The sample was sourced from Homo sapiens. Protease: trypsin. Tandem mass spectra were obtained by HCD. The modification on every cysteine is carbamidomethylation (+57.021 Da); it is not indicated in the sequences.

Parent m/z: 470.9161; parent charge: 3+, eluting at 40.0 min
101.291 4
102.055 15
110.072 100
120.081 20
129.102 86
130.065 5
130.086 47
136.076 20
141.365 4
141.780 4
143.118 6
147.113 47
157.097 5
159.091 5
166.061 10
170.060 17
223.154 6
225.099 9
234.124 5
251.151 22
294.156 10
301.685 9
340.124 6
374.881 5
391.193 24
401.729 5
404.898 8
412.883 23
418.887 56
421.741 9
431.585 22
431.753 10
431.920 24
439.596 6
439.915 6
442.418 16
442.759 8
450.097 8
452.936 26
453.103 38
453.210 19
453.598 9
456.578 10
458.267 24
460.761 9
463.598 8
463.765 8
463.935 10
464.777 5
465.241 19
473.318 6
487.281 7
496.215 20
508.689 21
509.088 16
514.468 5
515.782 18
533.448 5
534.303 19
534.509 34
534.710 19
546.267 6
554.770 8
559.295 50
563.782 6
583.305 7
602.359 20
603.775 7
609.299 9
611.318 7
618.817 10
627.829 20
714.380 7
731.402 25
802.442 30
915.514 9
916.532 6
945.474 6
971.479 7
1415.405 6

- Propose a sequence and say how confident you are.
  [Carbamyl]-IHSDLAEERGLK
How sure: confident

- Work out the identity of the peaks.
  immonium E 102.055, immonium H 110.072, a_1 129.102, y_1-NH3 130.086, y_1 147.113, b_1 157.097, int(HS) 225.099, b_2 294.156, y_5++ 301.685, int(HSD) 340.124, y_7++ 401.729, y_11+++ 418.887, int(HSDL) 453.210, y_8++ 458.267, parent-NH3+++ 465.241, y_4 473.318, b_4 496.215, y_9++ 515.782, y_10++ 559.295, y_5 602.359, b_5 609.299, y_11-H2O++ 618.817, y_11++ 627.829, y_6-NH3 714.380, y_6 731.402, y_7 802.442, y_8 915.514